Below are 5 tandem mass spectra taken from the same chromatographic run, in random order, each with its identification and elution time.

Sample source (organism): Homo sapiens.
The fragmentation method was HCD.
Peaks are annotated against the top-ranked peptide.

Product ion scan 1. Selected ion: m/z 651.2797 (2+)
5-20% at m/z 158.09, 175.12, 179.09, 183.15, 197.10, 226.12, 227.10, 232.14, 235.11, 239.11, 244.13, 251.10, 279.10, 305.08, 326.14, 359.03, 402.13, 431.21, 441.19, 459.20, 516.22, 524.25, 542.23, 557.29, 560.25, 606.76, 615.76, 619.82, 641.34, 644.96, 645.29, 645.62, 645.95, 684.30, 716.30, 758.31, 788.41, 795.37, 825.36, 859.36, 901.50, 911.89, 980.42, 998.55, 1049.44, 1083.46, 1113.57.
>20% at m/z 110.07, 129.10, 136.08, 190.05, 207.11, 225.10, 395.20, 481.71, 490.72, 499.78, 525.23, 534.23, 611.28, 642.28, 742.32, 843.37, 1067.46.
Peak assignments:
843.37: y7
742.32: y6
642.28: parent-18^2
525.23: y9-18^2
611.28: y5
1067.46: y9
481.71: y8-18^2
110.07: Imm-H
490.72: y8^2
136.08: Imm-Y
534.23: y9^2
207.11: a2
225.10: internal-SH
395.20: y3
980.42: y8
235.11: b2
615.76: y10^2
560.25: b5
197.10: internal-SH-28
825.36: y7-18
459.20: b4
431.21: a4
175.12: y1
441.19: b4-18
524.25: y4
1049.44: y9-18
606.76: y10-18^2
239.11: internal-HT
542.23: b5-18
251.10: internal-YS
232.14: y2
158.09: y1-17
Suggested sequence: AYSHTMSEYGR
Match confidence: very strong
Could also be: n/a
Elution time: 36.0 minutes

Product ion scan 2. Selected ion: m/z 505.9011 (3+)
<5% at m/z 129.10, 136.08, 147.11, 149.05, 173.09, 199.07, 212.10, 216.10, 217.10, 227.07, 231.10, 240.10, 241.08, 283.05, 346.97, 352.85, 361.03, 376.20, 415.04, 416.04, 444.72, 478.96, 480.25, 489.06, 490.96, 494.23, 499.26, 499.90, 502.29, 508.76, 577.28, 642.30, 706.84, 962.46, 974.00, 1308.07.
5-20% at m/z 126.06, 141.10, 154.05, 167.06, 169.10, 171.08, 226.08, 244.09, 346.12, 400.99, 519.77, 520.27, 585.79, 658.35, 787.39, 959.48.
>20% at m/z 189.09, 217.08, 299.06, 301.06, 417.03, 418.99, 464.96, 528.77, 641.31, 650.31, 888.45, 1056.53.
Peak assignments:
528.77: y9^2
189.09: a2
217.08: b2
888.45: y7
650.31: y11^2
641.31: y11-18^2
1056.53: y9
585.79: y10^2
787.39: y6
658.35: y5
520.27: y9-18^2 13C
519.77: y9-18^2
959.48: y8
141.10: internal-PA-28
226.08: internal-EN-18
346.12: b3
244.09: internal-EN
169.10: internal-PA
129.10: y1-18
480.25: y8^2
147.11: y1
577.28: y10-17^2
499.90: parent-18^3
444.72: y7^2
199.07: b2-18
212.10: internal-NP
216.10: internal-EN-28
231.10: internal-TE
173.09: internal-AT
Suggested sequence: SEENPATEERPEK
Match confidence: very strong
Could also be: n/a
Elution time: 23.8 minutes

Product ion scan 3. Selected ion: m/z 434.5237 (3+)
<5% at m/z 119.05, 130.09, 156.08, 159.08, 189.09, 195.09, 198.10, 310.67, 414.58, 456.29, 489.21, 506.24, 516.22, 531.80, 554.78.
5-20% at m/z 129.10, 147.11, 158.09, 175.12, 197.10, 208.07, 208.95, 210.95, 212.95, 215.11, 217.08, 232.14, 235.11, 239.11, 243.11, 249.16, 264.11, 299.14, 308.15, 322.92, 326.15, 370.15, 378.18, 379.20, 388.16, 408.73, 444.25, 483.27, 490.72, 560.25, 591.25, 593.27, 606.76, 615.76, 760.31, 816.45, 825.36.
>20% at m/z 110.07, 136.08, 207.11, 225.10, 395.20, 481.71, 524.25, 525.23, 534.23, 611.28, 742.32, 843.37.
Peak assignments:
136.08: Imm-Y
207.11: a2
843.37: y7
225.10: internal-SH
611.28: y5
395.20: y3
525.23: y9-18^2
742.32: y6
534.23: y9^2
110.07: Imm-H
481.71: y8-18^2
524.25: y4
232.14: y2
175.12: y1
490.72: y8^2
825.36: y7-18
606.76: y10-18^2
326.15: internal-SHT
615.76: y10^2
235.11: b2
197.10: internal-SH-28
378.18: y3-17
593.27: y5-18
388.16: internal-YSH
760.31: b7-18
560.25: b5
239.11: internal-HT
217.08: internal-SE
158.09: y1-17
215.11: y2-17
370.15: internal-YSH-18
506.24: y4-18
189.09: internal-SE-28
489.21: internal-YSHT
198.10: y3^2
Suggested sequence: AYSHTMSEYGR
Match confidence: very strong
Could also be: n/a
Elution time: 27.1 minutes

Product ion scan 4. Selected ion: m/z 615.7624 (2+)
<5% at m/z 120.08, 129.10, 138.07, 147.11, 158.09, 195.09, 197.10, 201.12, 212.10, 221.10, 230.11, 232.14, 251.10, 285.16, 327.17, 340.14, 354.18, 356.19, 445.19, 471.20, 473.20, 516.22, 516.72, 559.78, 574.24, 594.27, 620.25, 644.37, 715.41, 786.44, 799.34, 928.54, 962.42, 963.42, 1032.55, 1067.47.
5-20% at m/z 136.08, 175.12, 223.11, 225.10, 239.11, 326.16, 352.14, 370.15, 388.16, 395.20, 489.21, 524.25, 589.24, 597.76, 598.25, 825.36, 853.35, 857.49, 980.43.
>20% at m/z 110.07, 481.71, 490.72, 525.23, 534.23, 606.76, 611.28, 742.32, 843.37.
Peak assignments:
843.37: y7
481.71: y8-18^2
490.72: y8^2
742.32: y6
110.07: Imm-H
606.76: parent-18^2
611.28: y5
534.23: y9^2
525.23: y9-18^2
370.15: b3-18
388.16: b3
395.20: y3
239.11: internal-HT
225.10: internal-SH
136.08: Imm-Y
980.43: y8
489.21: b4
825.36: y7-18
223.11: a2
524.25: y4
175.12: y1
232.14: y2
471.20: b4-18
1067.47: y9
158.09: y1-17
251.10: b2
620.25: b5
197.10: internal-SH-28
962.42: y8-18
221.10: internal-HT-18
Suggested sequence: YSHTMSEYGR
Match confidence: very strong
Could also be: n/a
Elution time: 36.0 minutes

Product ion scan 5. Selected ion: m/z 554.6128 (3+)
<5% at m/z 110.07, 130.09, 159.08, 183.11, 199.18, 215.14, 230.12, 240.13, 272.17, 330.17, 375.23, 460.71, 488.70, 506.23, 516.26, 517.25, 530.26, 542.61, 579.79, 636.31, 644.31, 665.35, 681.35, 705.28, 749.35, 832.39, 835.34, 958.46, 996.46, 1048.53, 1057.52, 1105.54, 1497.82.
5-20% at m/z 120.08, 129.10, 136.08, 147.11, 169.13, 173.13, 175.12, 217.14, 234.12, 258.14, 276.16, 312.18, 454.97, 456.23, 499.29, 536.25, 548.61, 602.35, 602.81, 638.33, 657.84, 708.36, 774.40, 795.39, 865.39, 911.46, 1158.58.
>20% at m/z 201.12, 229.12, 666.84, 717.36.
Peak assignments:
201.12: a2
717.36: y14^2
666.84: y13^2
229.12: b2
129.10: y1-18
548.61: parent-18^3
602.81: y11^2
258.14: y2-18
911.46: y8
147.11: y1
276.16: y2
774.40: y7
708.36: y14-18^2
638.33: y12^2
456.23: y8^2
602.35: y5
657.84: y13-18^2
159.08: internal-TG
330.17: b3
375.23: y3
230.12: internal-TGA
110.07: Imm-H
130.09: y1-17
1105.54: y10
516.26: y9-17^2
1048.53: y9
644.31: b13^2
215.14: internal-LT
Suggested sequence: DLTGAVGHHGDNLVEK
Match confidence: very strong
Could also be: n/a
Elution time: 36.7 minutes